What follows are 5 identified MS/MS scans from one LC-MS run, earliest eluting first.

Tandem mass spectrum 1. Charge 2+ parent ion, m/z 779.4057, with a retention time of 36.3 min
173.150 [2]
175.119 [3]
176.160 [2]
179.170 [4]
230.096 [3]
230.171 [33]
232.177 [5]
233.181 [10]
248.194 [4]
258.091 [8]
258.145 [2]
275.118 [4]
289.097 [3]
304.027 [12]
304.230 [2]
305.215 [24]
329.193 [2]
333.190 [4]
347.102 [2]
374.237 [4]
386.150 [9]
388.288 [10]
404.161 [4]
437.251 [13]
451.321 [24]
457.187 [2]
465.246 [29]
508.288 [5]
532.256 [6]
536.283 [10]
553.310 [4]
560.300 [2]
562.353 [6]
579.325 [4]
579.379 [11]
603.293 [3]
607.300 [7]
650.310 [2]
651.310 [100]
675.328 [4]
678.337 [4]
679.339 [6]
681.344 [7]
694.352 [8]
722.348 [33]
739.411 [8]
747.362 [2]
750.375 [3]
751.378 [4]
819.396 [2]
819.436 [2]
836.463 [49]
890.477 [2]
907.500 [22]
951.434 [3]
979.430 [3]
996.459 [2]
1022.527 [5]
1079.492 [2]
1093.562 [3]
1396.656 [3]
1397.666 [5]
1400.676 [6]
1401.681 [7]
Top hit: [TMTpro]-C[Carbamidomethyl]ADAPC[Carbamidomethyl]QK[TMTpro] (prob. 0.99)
Monoisotopic mass: 1556.7936 Da
Explained intensity: 67%
Identified fragments:
173.150 [2] [?]
175.119 [3] [?]
176.160 [2] [?]
179.170 [4] [?]
230.096 [3] [PC[Carbamidomethyl]-CO internal]
230.171 [33] [?]
232.177 [5] [?]
233.181 [10] [?]
248.194 [4] [?]
258.091 [8] [PC[Carbamidomethyl] internal]
258.145 [2] [?]
275.118 [4] [?]
289.097 [3] [C[Carbamidomethyl]Q internal]
304.027 [12] [?]
304.230 [2] [?]
305.215 [24] [cleaved tag]
329.193 [2] [?]
333.190 [4] [?]
347.102 [2] [?]
374.237 [4] [?]
386.150 [9] [PC[Carbamidomethyl]Q internal]
388.288 [10] [?]
404.161 [4] [?]
437.251 [13] [a1]
451.321 [24] [y1]
457.187 [2] [APC[Carbamidomethyl]Q internal]
465.246 [29] [b1]
508.288 [5] [a2]
532.256 [6] [?]
536.283 [10] [b2]
553.310 [4] [?]
560.300 [2] [?]
562.353 [6] [y2-NH3]
579.325 [4] [?]
579.379 [11] [y2]
603.293 [3] [?]
607.300 [7] [?]
650.310 [2] [?]
651.310 [100] [b3]
675.328 [4] [?]
678.337 [4] [?]
679.339 [6] [?]
681.344 [7] [?]
694.352 [8] [a4]
722.348 [33] [b4]
739.411 [8] [y3]
747.362 [2] [?]
750.375 [3] [?]
751.378 [4] [?]
819.396 [2] [b5]
819.436 [2] [y4-NH3]
836.463 [49] [y4]
890.477 [2] [y5-NH3]
907.500 [22] [y5]
951.434 [3] [a6]
979.430 [3] [b6]
996.459 [2] [?]
1022.527 [5] [y6]
1079.492 [2] [?]
1093.562 [3] [y7]
1396.656 [3] [?]
1397.666 [5] [?]
1400.676 [6] [?]
1401.681 [7] [?]

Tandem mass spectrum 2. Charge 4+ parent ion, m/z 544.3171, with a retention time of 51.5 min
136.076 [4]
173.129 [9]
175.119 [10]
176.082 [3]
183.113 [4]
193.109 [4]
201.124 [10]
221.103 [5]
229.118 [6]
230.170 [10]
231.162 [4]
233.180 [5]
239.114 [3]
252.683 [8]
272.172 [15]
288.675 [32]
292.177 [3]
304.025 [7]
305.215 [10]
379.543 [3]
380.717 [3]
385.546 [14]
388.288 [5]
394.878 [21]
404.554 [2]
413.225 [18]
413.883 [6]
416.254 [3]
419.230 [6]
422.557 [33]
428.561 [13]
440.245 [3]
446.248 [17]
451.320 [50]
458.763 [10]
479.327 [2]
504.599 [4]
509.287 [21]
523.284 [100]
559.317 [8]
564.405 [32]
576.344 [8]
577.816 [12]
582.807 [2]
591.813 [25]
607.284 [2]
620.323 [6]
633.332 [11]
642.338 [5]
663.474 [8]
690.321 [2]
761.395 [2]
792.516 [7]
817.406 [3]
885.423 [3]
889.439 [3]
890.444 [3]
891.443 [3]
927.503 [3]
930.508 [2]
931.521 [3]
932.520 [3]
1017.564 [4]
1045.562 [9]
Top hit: [TMTpro]-RDPSVGEHTVEVLK[TMTpro] (prob. 0.99)
Monoisotopic mass: 2173.2352 Da
Explained intensity: 62%
Identified fragments:
136.076 [4] [?]
173.129 [9] [TV-CO internal]
175.119 [10] [?]
176.082 [3] [?]
183.113 [4] [TV-H2O internal]
193.109 [4] [?]
201.124 [10] [TV internal]
221.103 [5] [HT-H2O internal]
229.118 [6] [VE internal]
230.170 [10] [?]
231.162 [4] [b1++]
233.180 [5] [?]
239.114 [3] [HT internal]
252.683 [8] [?]
272.172 [15] [?]
288.675 [32] [b2++]
292.177 [3] [?]
304.025 [7] [?]
305.215 [10] [cleaved tag]
379.543 [3] [?]
380.717 [3] [b4++]
385.546 [14] [?]
388.288 [5] [?]
394.878 [21] [b8+++]
404.554 [2] [?]
413.225 [18] [?]
413.883 [6] [?]
416.254 [3] [?]
419.230 [6] [?]
422.557 [33] [?]
428.561 [13] [b9+++]
440.245 [3] [?]
446.248 [17] [?]
451.320 [50] [y1]
458.763 [10] [b6++]
479.327 [2] [?]
504.599 [4] [b11+++]
509.287 [21] [?]
523.284 [100] [b7++]
559.317 [8] [b2-NH3]
564.405 [32] [y2]
576.344 [8] [b2]
577.816 [12] [?]
582.807 [2] [b8-H2O++]
591.813 [25] [b8++]
607.284 [2] [PSVGEH internal]
620.323 [6] [?]
633.332 [11] [b9-H2O++]
642.338 [5] [b9++]
663.474 [8] [y3]
690.321 [2] [?]
761.395 [2] [?]
792.516 [7] [y4]
817.406 [3] [?]
885.423 [3] [?]
889.439 [3] [?]
890.444 [3] [?]
891.443 [3] [?]
927.503 [3] [?]
930.508 [2] [?]
931.521 [3] [?]
932.520 [3] [?]
1017.564 [4] [a7]
1045.562 [9] [b7]

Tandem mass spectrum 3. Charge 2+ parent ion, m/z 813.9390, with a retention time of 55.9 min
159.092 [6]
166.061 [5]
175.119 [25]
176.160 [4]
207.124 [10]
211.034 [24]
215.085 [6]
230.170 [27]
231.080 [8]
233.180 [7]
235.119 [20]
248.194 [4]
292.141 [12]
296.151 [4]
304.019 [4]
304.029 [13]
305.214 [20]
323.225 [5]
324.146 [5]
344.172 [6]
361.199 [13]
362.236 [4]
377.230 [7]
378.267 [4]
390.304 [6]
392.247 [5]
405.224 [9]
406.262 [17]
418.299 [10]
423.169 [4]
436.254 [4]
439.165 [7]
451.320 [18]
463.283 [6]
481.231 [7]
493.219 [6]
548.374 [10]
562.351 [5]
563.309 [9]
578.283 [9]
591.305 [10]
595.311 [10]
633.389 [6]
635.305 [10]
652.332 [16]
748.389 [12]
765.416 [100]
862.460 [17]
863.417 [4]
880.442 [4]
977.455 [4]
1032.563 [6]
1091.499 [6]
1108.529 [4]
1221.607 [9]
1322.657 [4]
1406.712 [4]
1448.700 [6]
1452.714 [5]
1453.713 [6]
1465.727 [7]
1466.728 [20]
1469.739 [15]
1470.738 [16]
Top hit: [TMTpro]-TLNNDLGPHWR (prob. 0.99)
Monoisotopic mass: 1625.8599 Da
Explained intensity: 56%
Identified fragments:
159.092 [6] [imm(W)]
166.061 [5] [?]
175.119 [25] [y1]
176.160 [4] [?]
207.124 [10] [PH-CO internal]
211.034 [24] [?]
215.085 [6] [?]
230.170 [27] [?]
231.080 [8] [?]
233.180 [7] [?]
235.119 [20] [PH internal]
248.194 [4] [?]
292.141 [12] [GPH internal]
296.151 [4] [HW-CO internal]
304.019 [4] [?]
304.029 [13] [?]
305.214 [20] [cleaved tag]
323.225 [5] [?]
324.146 [5] [HW internal]
344.172 [6] [y2-NH3]
361.199 [13] [y2]
362.236 [4] [?]
377.230 [7] [?]
378.267 [4] [a1]
390.304 [6] [?]
392.247 [5] [?]
405.224 [9] [LGPH internal]
406.262 [17] [b1]
418.299 [10] [?]
423.169 [4] [?]
436.254 [4] [?]
439.165 [7] [?]
451.320 [18] [?]
463.283 [6] [?]
481.231 [7] [y3-NH3]
493.219 [6] [?]
548.374 [10] [?]
562.351 [5] [?]
563.309 [9] [?]
578.283 [9] [y4-NH3]
591.305 [10] [?]
595.311 [10] [y4]
633.389 [6] [b3]
635.305 [10] [y5-NH3]
652.332 [16] [y5]
748.389 [12] [y6-NH3]
765.416 [100] [y6]
862.460 [17] [b5]
863.417 [4] [y7-NH3]
880.442 [4] [y7]
977.455 [4] [y8-NH3]
1032.563 [6] [b7]
1091.499 [6] [y9-NH3]
1108.529 [4] [y9]
1221.607 [9] [y10]
1322.657 [4] [?]
1406.712 [4] [?]
1448.700 [6] [?]
1452.714 [5] [?]
1453.713 [6] [?]
1465.727 [7] [?]
1466.728 [20] [?]
1469.739 [15] [?]
1470.738 [16] [?]

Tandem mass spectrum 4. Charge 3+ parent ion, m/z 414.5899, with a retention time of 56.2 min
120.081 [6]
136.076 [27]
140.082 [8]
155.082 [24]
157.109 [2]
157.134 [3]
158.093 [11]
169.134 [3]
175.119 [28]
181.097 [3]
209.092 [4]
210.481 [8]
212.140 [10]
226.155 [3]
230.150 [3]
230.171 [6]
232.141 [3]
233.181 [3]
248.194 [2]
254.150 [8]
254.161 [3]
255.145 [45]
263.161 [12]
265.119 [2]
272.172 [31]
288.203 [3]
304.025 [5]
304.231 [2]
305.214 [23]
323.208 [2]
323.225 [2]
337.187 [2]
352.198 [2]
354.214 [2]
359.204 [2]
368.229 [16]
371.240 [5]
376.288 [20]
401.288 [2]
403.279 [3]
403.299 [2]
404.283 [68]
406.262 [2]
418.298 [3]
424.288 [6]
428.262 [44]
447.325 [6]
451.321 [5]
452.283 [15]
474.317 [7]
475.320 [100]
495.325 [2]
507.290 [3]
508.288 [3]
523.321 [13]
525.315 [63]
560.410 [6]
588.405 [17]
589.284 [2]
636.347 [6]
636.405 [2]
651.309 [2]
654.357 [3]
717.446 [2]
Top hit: [TMTpro]-VAIEPGVPR (prob. 0.99)
Monoisotopic mass: 1240.7464 Da
Explained intensity: 73%
Identified fragments:
120.081 [6] [?]
136.076 [27] [?]
140.082 [8] [?]
155.082 [24] [PG internal]
157.109 [2] [y1-H2O]
157.134 [3] [?]
158.093 [11] [y1-NH3]
169.134 [3] [?]
175.119 [28] [y1]
181.097 [3] [?]
209.092 [4] [?]
210.481 [8] [?]
212.140 [10] [?]
226.155 [3] [?]
230.150 [3] [?]
230.171 [6] [?]
232.141 [3] [?]
233.181 [3] [?]
248.194 [2] [?]
254.150 [8] [PGV internal]
254.161 [3] [y2-H2O]
255.145 [45] [y2-NH3]
263.161 [12] [y5++]
265.119 [2] [?]
272.172 [31] [y2]
288.203 [3] [?]
304.025 [5] [?]
304.231 [2] [?]
305.214 [23] [cleaved tag]
323.208 [2] [?]
323.225 [2] [?]
337.187 [2] [?]
352.198 [2] [?]
354.214 [2] [y3-NH3]
359.204 [2] [?]
368.229 [16] [?]
371.240 [5] [y3]
376.288 [20] [a1]
401.288 [2] [?]
403.279 [3] [?]
403.299 [2] [?]
404.283 [68] [b1]
406.262 [2] [?]
418.298 [3] [?]
424.288 [6] [?]
428.262 [44] [y4]
447.325 [6] [a2]
451.321 [5] [?]
452.283 [15] [?]
474.317 [7] [?]
475.320 [100] [b2]
495.325 [2] [?]
507.290 [3] [?]
508.288 [3] [y5-NH3]
523.321 [13] [?]
525.315 [63] [y5]
560.410 [6] [a3]
588.405 [17] [b3]
589.284 [2] [?]
636.347 [6] [y6-H2O]
636.405 [2] [?]
651.309 [2] [?]
654.357 [3] [y6]
717.446 [2] [b4]

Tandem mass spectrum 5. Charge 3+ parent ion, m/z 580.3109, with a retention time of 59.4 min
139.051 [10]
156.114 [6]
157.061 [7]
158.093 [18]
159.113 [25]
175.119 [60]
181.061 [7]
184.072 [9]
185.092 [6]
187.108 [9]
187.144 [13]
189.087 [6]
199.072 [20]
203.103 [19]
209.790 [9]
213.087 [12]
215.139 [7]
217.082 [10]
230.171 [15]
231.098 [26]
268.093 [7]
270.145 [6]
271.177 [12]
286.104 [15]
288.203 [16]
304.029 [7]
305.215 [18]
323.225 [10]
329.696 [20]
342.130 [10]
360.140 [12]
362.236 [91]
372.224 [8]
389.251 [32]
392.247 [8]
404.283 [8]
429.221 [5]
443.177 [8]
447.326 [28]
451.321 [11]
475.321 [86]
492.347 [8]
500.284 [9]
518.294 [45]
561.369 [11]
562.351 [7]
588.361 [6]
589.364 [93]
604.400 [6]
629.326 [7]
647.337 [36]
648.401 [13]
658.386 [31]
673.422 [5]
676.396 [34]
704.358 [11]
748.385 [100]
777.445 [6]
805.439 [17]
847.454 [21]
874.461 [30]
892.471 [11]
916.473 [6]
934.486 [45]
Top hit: [TMTpro]-GLNSESVTEETLR (prob. 0.99)
Monoisotopic mass: 1737.9069 Da
Explained intensity: 83%
Identified fragments:
139.051 [10] [?]
156.114 [6] [?]
157.061 [7] [?]
158.093 [18] [y1-NH3]
159.113 [25] [SV-CO internal]
175.119 [60] [y1]
181.061 [7] [?]
184.072 [9] [?]
185.092 [6] [?]
187.108 [9] [SV internal]
187.144 [13] [TL-CO internal]
189.087 [6] [SE-CO internal]
199.072 [20] [SE-H2O internal]
203.103 [19] [TE-CO internal]
209.790 [9] [?]
213.087 [12] [TE-H2O internal]
215.139 [7] [TL internal]
217.082 [10] [SE internal]
230.171 [15] [?]
231.098 [26] [TE internal]
268.093 [7] [?]
270.145 [6] [?]
271.177 [12] [y2-NH3]
286.104 [15] [?]
288.203 [16] [y2]
304.029 [7] [?]
305.215 [18] [cleaved tag]
323.225 [10] [?]
329.696 [20] [?]
342.130 [10] [TEE-H2O internal]
360.140 [12] [TEE internal]
362.236 [91] [b1]
372.224 [8] [y3-NH3]
389.251 [32] [y3]
392.247 [8] [?]
404.283 [8] [?]
429.221 [5] [?]
443.177 [8] [?]
447.326 [28] [a2]
451.321 [11] [?]
475.321 [86] [b2]
492.347 [8] [?]
500.284 [9] [y4-H2O]
518.294 [45] [y4]
561.369 [11] [a3]
562.351 [7] [?]
588.361 [6] [?]
589.364 [93] [b3]
604.400 [6] [?]
629.326 [7] [y5-H2O]
647.337 [36] [y5]
648.401 [13] [a4]
658.386 [31] [b4-H2O]
673.422 [5] [?]
676.396 [34] [b4]
704.358 [11] [?]
748.385 [100] [y6]
777.445 [6] [a5]
805.439 [17] [b5]
847.454 [21] [y7]
874.461 [30] [b6-H2O]
892.471 [11] [b6]
916.473 [6] [y8-H2O]
934.486 [45] [y8]

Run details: In terms of species, the sample is from Rattus norvegicus. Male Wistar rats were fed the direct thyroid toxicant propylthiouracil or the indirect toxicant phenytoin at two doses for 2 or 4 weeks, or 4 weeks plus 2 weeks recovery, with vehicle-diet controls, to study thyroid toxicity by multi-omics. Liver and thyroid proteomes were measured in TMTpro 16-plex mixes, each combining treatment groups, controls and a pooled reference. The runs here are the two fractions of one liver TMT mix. Tissue lysed in RIPA buffer with inhibitors; SP3 digestion with trypsin; TMTpro 16-plex labelling; two fractions; nano-LC (UltiMate 3000, NanoMate ESI) on Q Exactive HF, top-15 data-dependent acquisition. The sample: strain: Wistar (RjHan:WI), male; material: liver; fraction: 1. Proteolysis was carried out with trypsin. Mass spectrometer Q Exactive HF, fragmentation HCD.